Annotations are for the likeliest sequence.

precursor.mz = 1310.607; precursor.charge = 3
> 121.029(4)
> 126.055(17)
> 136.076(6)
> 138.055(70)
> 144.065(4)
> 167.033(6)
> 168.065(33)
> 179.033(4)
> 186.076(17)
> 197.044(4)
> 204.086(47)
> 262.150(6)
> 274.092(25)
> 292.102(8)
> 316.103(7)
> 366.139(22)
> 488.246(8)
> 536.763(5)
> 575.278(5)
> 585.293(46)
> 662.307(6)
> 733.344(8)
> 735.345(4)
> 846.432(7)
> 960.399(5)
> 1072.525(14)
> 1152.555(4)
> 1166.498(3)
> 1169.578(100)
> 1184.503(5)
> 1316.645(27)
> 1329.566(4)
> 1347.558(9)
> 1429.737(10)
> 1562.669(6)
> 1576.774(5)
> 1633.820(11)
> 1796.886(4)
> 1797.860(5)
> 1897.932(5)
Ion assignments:
- 262.150: y2
- 488.246: y4
- 575.278: y5
- 662.307: y6
- 733.344: y7
- 846.432: y8
- 1072.525: y10
- 536.763: y10²⁺
- 1169.578: y11
- 585.293: y11²⁺
- 1316.645: y12
- 1429.737: y13
- 1633.820: y15
- 1796.886: y16
- 1897.932: y17
- 735.345: b7
- 1184.503: b11
- 1347.558: b12
- 1152.555: y11-NH3
- 1166.498: b11-H2O
- 136.076: immonium Y
Best match: VPADHSQSC[Carbamidomethyl]TTYSQNNQLTYGFLFPPELASSPESR at M+1 (prob. 55%) / VPADHSQSC[Carbamidomethyl]TTYSQN[Deamidated]NQLTYGFLFPPELASSPESR (prob. 15%) / VPADHSQSC[Carbamidomethyl]TTYSQNN[Deamidated]QLTYGFLFPPELASSPESR (prob. 10%) / VPADHSQSC[Carbamidomethyl]TTYSQNNQ[Deamidated]LTYGFLFPPELASSPESR (prob. 5%)
Precursor neutral mass: 3928.799 Da (M+1 peak)

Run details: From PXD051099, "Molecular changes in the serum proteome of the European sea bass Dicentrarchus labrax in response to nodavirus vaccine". The biological source of the sample is Dicentrarchus labrax. Conditions of this sample: material: blood serum. Proteins were proteolysed with trypsin. The instrument used was Orbitrap Exploris 480.